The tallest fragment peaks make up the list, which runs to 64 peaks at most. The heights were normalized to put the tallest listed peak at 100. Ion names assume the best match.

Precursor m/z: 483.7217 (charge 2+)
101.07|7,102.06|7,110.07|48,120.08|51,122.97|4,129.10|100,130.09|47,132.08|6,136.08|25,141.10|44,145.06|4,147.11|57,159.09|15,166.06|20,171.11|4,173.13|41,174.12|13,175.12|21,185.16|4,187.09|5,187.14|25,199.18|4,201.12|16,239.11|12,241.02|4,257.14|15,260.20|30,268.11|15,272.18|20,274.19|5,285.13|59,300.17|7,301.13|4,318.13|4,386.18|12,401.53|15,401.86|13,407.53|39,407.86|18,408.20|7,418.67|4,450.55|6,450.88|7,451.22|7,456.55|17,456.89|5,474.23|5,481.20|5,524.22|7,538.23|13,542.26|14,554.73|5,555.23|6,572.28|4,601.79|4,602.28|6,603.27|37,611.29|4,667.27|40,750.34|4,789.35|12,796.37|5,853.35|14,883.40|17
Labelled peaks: Imm-E = 102.06, Imm-W = 159.09, y(1) = 175.12, a(2) = 272.18, b(2) = 300.17, y(6)-NH3++ = 418.67, y(4)-CH4SO = 474.23, y(4) = 538.23, y(5)-CH4SO = 603.27, y(5) = 667.27, y(6)-CH4SO = 789.35, y(6) = 853.35
Possible sequences: {"LWESM(ox)ER": "90%"}
PTMs: oxidation on M5
Elemental formula: C41H63N11O14S
Calculated mass: 965.4277 Da
Precursor error: +1.2 ppm
Bond coverage: 4 of 6
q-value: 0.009
Residues whose order the peaks leave open: S4-E6

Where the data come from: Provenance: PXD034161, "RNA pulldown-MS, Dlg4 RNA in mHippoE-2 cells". Source species: Mus musculus. Recorded for this sample: strain: mHippoE-2; material: hippocampal cell line lysate; extract: RNA pulldown, streptavidin-agarose, biotin elution. For digestion, trypsin was used. Acquisition instrument: Q Exactive HF.